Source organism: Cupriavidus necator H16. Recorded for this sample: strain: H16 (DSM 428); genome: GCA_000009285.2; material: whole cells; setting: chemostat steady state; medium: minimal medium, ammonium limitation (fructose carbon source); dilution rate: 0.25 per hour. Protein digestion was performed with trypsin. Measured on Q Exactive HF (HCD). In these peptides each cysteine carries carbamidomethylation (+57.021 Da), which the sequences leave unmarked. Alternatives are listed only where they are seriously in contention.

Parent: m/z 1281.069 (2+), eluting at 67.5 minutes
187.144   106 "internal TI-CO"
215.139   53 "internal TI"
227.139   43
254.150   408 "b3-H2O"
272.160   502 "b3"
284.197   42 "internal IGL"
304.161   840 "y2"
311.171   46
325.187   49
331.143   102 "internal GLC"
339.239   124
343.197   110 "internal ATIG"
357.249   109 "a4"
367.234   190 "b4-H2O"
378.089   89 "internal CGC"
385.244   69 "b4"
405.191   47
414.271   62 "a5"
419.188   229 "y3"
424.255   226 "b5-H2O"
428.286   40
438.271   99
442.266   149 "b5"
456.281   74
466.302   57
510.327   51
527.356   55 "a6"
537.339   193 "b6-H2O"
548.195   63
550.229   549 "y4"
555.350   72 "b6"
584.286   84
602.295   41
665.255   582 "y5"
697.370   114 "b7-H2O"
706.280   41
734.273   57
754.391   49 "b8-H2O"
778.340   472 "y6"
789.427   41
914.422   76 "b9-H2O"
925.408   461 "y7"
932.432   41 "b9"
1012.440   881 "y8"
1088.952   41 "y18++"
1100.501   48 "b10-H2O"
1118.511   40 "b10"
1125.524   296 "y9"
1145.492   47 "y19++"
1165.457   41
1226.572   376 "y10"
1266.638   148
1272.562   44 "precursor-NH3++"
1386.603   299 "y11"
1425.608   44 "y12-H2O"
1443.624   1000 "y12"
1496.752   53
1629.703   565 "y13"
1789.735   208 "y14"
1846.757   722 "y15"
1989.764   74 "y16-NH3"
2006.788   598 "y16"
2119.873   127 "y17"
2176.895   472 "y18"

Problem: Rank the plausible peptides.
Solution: VATIGLCGCWGCTLSFLDMDER (prob. 99%)

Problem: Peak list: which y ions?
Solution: y2, y3, y4, y5, y6, y7, y8, y9, y10, y11, y12, y13, y14, y15, y16, y17, y18 and y19.

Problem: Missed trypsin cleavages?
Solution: None.

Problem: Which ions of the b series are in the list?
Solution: b3, b4, b5, b6, b9 and b10.